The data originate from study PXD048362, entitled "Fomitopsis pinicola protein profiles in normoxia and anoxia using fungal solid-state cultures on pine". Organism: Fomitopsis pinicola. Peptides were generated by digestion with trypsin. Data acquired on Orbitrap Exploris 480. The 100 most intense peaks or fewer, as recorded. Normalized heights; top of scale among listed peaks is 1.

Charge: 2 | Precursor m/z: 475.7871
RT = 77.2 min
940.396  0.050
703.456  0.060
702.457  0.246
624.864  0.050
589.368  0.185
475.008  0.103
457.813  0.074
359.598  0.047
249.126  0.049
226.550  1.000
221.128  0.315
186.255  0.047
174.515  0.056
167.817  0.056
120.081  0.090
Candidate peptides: {"TFLTSLLR": "85%", "something else": "15%"}
PTMs: none; Theoretical neutral mass: 949.5597 Da; Precursor error: -0.0 ppm; Matched intensity: 39%; Bonds covered: 2 of 7; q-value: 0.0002; Measured neutral mass: 949.560 Da; Order not shown by the fragments: T1-F2, T4-R8
Annotated peaks: 221.13 -> a2; 702.46 -> y6; 589.37 -> y5; 120.08 -> Imm-F; 703.46 -> y6 13C; 249.13 -> b2